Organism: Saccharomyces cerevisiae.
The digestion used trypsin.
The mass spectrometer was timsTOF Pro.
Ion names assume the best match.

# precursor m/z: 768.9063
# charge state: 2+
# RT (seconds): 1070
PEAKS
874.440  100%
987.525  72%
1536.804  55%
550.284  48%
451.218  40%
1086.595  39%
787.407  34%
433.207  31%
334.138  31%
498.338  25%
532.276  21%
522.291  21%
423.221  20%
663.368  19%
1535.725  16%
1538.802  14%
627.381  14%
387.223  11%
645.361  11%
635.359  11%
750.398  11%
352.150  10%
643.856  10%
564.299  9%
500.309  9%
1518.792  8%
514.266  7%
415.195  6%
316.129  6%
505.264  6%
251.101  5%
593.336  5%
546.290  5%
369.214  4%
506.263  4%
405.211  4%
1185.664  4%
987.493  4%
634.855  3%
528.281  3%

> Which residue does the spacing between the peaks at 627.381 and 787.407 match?
Difference 160.026, in line with cysteine (C) with carbamidomethylation (residue mass 160.031).

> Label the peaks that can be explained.
498.338 y4
627.381 y5
787.407 y6
874.440 y7
987.525 y8
1086.595 y9
1185.664 y10
593.336 y10++
643.856 y11++
251.101 b2
352.150 b3
451.218 b4
550.284 b5
663.368 b6
750.398 b7
634.855 y11-H2O++
334.138 b3-H2O
433.207 b4-H2O
532.276 b5-H2O
645.361 b6-H2O
423.221 a4
522.291 a5
1536.804 precursor
387.223 int(STVV)

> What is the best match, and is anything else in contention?
YSTVVISC(+57.02)EPIIR
Posterior probability: 99%

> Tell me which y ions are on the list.
y4, y5, y6, y7, y8, y9, y10 and y11.

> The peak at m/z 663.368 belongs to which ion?
The peak at m/z 663.368 comes from b6, that is, the first 6 residues (YSTVVI), charge 1+.

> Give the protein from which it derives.
Bax inhibitor 1 (BXI1, P48558), residues 35 to 47.